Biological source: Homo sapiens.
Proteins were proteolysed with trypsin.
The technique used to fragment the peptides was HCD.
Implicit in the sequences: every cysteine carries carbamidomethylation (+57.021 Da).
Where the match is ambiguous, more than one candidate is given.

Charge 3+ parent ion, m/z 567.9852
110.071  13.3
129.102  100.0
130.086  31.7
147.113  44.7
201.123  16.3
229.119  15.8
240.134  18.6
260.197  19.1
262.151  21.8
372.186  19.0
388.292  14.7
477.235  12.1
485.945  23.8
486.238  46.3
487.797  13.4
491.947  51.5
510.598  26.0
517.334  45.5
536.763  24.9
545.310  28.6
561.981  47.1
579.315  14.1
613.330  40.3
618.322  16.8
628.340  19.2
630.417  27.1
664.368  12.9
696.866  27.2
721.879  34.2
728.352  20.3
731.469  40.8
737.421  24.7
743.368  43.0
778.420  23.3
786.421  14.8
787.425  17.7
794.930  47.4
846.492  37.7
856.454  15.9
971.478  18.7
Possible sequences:
1) LDLRDDKDTIEKLK	99%
Mods: none
Monoisotopic mass: 1700.9309 Da
Mass error: +1.7 ppm
Stretches of unproven order: L3-D5
Assigned peaks: y1 at 147.113; y2 at 260.197; y3 at 388.292; y4 at 517.334; y5 at 630.417; y6 at 731.469; y7 at 846.492; y8++ at 487.797; y9++ at 545.310; y12++ at 737.421; y12+++ at 491.947; y13++ at 794.930; b2 at 229.119; b5 at 613.330; b6 at 728.352; b7 at 856.454; b8 at 971.478; b8++ at 486.238; b9++ at 536.763; b12++ at 721.879; b13++ at 778.420; y1-H2O at 129.102; y1-NH3 at 130.086; y13-NH3++ at 786.421; b8-H2O++ at 477.235; a2 at 201.123; parent-H2O+++ at 561.981